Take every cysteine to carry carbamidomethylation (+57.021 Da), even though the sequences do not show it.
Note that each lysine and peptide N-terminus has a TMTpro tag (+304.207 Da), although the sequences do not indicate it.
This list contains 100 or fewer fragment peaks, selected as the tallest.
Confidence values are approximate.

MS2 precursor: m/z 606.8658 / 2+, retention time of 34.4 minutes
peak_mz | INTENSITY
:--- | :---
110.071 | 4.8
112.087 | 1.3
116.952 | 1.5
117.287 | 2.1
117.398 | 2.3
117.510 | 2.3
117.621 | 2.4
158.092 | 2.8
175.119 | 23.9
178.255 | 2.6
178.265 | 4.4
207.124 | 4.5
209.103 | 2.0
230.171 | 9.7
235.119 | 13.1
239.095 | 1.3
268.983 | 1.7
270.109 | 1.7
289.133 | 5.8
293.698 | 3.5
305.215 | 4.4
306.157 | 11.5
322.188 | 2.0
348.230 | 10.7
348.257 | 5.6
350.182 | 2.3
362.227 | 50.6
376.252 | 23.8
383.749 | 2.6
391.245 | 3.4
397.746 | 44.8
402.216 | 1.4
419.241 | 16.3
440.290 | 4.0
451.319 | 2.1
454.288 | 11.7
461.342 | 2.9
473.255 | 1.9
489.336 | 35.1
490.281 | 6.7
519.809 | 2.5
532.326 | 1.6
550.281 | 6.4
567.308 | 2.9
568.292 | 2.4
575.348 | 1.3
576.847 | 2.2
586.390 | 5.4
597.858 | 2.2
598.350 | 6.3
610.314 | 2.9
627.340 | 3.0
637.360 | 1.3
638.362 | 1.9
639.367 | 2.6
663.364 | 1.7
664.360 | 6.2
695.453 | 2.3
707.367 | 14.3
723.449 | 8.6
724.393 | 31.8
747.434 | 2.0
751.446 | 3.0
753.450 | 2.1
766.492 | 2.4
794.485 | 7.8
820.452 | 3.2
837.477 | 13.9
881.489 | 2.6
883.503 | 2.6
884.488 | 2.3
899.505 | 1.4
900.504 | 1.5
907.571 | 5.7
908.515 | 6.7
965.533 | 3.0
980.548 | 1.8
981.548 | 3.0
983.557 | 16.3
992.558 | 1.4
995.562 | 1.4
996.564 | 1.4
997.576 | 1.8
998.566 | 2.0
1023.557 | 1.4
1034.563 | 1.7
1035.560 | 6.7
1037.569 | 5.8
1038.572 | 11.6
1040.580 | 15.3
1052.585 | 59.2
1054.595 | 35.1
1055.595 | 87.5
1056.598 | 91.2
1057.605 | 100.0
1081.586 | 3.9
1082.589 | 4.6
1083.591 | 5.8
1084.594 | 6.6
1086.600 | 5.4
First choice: ALPHAIMR [0.99]
Modified residues: only the fixed ones
Monoisotopic mass: 1211.7133 Da
Explained intensity: 38%
Bond coverage: 7 of 7
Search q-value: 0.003
Measured neutral mass: 1211.717 Da
Order not shown by the fragments: none
Fragment matches:
110.071 → immonium H
112.087 → immonium R-NH3
158.092 → y1-NH3
175.119 → y1
289.133 → y2-NH3
305.215 → whole tag
306.157 → y2
322.188 → internal-HAI
348.257 → a1
362.227 → b4²⁺
376.252 → b1
397.746 → b5²⁺
402.216 → y3-NH3
419.241 → y3
454.288 → b6²⁺
461.342 → a2
473.255 → y4-NH3
489.336 → b2
490.281 → y4
519.809 → b7²⁺
550.281 → internal-PHAIM
586.390 → b3
597.858 → precursor-H2O²⁺
598.350 → precursor-NH3²⁺
610.314 → y5-NH3
627.340 → y5
695.453 → a4
707.367 → y6-NH3
723.449 → b4
724.393 → y6
766.492 → a5
794.485 → b5
820.452 → y7-NH3
837.477 → y7
907.571 → b6

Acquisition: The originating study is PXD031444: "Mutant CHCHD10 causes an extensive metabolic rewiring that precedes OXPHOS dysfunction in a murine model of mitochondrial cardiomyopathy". The sample was prepared from Mus musculus. Sample conditions: material: heart. Peptides were produced with trypsin as the protease. Instrument = Orbitrap Fusion Lumos; fragmentation = HCD.